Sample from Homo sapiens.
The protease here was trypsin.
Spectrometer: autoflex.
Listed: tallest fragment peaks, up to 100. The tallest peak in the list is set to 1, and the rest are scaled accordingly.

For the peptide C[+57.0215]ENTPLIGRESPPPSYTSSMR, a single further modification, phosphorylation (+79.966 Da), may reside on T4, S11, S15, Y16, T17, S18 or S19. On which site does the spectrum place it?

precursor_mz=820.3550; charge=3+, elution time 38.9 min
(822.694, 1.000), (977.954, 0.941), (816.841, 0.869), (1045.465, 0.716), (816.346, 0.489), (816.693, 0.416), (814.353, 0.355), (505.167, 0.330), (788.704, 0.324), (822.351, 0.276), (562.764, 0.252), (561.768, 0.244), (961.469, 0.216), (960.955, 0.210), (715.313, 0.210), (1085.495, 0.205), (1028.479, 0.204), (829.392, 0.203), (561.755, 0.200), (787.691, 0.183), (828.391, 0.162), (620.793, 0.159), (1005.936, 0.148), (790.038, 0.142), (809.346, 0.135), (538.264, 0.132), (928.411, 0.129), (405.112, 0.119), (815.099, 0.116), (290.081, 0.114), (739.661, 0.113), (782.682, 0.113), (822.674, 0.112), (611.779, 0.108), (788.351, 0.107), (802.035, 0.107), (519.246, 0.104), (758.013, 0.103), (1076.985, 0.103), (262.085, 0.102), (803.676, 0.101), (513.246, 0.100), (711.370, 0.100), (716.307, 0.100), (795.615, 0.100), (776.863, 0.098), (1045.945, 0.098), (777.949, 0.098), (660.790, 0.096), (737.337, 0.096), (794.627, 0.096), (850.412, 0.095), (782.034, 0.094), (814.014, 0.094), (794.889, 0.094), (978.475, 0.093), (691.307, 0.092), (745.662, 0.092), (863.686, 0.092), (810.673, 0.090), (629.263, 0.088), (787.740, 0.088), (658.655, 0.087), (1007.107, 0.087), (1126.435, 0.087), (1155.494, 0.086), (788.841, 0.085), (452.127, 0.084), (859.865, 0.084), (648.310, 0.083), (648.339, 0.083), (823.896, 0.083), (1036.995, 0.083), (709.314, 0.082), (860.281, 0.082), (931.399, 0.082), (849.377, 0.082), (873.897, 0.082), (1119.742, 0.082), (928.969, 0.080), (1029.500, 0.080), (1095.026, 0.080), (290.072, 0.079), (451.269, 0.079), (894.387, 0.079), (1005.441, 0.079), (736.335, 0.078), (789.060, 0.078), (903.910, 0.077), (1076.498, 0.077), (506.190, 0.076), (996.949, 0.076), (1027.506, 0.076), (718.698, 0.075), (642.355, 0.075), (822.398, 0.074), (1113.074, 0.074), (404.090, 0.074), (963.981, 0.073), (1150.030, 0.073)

Site = S11; peptide = C[+57.0215]ENTPLIGRES[+79.9663]PPPSYTSSMR. The assignment to S11 agrees with y9++ at 513.246, y10++ at 561.768 and y8+ at 928.411, while the assignment to S15 does not. The evidence from y9++ at 513.246, y10++ at 561.768 and y8+ at 928.411 fits S11 and not Y16. S11 fits y9++ at 513.246, y10++ at 561.768 and y8+ at 928.411; the alternative, T17, fails to.

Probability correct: 95%
Explained peaks: 262.085 = a2+ | 290.081 = b2+ | 505.167 = b4+ | 513.246 = y9++ | 561.768 = y10++ | 660.790 = y12-H3PO4++ | 715.313 = b6+ | 787.691 = precursor-H3PO4+++ | 814.353 = precursor-H2O+++ | 816.346 = y14++ | 816.841 = y14++ isotope | 823.896 = y15-H3PO4++ | 828.391 = b7+ | 849.377 = b15-H2O++ | 928.411 = y8+ | 928.969 = y17-H3PO4++ | 931.399 = b16-NH3++ | 977.954 = y17++ | 1028.479 = y18++ | 1076.498 = y19-H2O++ | 1076.985 = y19-NH3++ | 1085.495 = y19++ | 1150.030 = y20++